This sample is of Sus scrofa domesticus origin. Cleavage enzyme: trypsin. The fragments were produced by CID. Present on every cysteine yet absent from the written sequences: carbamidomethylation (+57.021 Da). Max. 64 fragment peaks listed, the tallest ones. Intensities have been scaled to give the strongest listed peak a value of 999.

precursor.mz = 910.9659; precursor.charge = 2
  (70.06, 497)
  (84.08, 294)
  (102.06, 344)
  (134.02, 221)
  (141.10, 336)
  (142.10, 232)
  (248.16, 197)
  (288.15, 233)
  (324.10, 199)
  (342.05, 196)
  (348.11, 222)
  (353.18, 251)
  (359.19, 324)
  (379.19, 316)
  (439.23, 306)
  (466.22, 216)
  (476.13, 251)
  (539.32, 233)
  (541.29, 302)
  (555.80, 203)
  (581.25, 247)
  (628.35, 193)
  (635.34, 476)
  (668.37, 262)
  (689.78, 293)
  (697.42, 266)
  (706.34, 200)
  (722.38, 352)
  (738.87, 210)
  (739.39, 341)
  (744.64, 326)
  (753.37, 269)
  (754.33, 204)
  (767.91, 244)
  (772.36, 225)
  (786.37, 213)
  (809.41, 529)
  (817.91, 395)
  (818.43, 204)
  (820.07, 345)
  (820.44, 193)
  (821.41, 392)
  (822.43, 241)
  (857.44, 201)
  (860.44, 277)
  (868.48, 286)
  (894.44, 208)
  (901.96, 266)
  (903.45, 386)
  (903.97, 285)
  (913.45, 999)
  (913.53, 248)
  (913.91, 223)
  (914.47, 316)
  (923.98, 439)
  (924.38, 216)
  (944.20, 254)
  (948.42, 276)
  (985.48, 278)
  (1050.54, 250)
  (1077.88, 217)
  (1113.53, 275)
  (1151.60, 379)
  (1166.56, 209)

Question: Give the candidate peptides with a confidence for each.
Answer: VSTGPVETLQSSPVTYR
Confidence in the match: 0.99

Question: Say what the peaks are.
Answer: 70.06 [immonium P]; 102.06 [immonium E]; 288.15 [b3]; 439.23 [y3]; 541.29 [b6]; 635.34 [y5]; 722.38 [y6]; 738.87 [y13^2]; 753.37 [b8-H2O]; 809.41 [y7]; 817.91 [y15^2]; 901.96 [p-H2O^2]; 1050.54 [y9]; 1151.60 [y10]